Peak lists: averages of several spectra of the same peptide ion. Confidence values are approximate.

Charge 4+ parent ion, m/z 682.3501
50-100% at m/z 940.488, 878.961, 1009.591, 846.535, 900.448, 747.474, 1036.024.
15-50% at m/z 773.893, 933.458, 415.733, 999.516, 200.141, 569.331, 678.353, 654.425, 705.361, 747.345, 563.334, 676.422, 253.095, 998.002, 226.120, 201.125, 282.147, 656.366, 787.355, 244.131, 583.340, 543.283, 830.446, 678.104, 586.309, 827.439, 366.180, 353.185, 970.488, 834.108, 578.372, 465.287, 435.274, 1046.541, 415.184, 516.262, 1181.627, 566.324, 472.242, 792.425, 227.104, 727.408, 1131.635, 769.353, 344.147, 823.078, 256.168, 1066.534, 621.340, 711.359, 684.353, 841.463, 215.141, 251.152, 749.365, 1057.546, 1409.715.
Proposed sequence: KDLDAIANEPLHYDWEALRESIK
Certainty: secure, 99%
Other possibilities: nothing close
Formula: C122H188N32O39 | Theoretical neutral mass: 2725.3711 Da | Residues whose order the peaks leave open: K1-D2, L3-D4, Y13-D14, W15-S21, I22-K23
Ions assigned: 226.120 is b2-H2O; 227.104 is b2-NH3; 244.131 is b2; 256.168 is internal AIA; 344.147 is internal DLD; 415.184 is internal DLDA; 472.242 is b4; 516.262 is y12+++; 543.283 is b5; 566.324 is y9++; 586.309 is y14+++; 656.366 is b6; 678.104 is precursor-NH3++++; 678.353 is precursor-NH3++++ 13C; 705.361 is y11++; 727.408 is b7; 773.893 is y12++; 823.078 is b21+++; 830.446 is y13++; 841.463 is b8; 878.961 is y14++; 970.488 is b9; 1036.024 is y17++; 1131.635 is y9; 1409.715 is y11

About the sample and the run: The specimen is from Escherichia coli. Dissociation method: HCD.